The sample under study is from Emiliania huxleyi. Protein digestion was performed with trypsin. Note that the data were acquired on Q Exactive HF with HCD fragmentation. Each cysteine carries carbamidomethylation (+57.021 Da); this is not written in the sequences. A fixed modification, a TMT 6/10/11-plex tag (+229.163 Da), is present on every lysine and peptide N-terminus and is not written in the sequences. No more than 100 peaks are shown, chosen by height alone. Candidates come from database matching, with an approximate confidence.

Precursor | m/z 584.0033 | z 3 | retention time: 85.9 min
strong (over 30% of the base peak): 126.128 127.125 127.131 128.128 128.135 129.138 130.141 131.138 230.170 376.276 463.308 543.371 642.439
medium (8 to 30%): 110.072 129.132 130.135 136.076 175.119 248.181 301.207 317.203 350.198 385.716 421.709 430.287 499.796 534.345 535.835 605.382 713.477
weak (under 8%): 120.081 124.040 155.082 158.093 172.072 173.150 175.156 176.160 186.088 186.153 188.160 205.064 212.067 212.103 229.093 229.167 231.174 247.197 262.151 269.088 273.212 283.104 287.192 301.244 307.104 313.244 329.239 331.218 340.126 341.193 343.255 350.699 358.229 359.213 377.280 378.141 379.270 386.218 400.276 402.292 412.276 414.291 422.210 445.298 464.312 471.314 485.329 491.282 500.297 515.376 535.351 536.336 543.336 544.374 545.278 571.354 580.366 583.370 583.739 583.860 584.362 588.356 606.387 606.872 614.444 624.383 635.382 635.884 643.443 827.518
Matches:
#1 SILVANNGM[Oxidation]AASK	99%
Chemical formula: C69[13C]8H134N18[15N]2O23S
Theoretical neutral mass: 1748.9861 Da
Order not fixed by the main ion series: N7-M9
Ions assigned: 126.128 tag reporter; 127.125 tag reporter; 127.131 tag reporter; 128.128 tag reporter; 128.135 tag reporter; 129.132 tag reporter; 129.138 tag reporter; 130.135 tag reporter; 130.141 tag reporter; 131.138 tag reporter; 230.170 tag ion; 231.174 tag ion isotope; 317.203 b1; 376.276 y1; 377.280 y1 isotope; 402.292 a2; 412.276 b2-H2O; 430.287 b2; 445.298 y2-H2O; 463.308 y2; 464.312 y2 isotope; 515.376 a3; 534.345 y3; 535.351 y3 isotope; 543.371 b3; 544.374 b3 isotope; 588.356 y4-NH3; 605.382 y4; 606.387 y4 isotope; 614.444 a4; 642.439 b4; 643.443 b4 isotope; 713.477 b5; 827.518 b6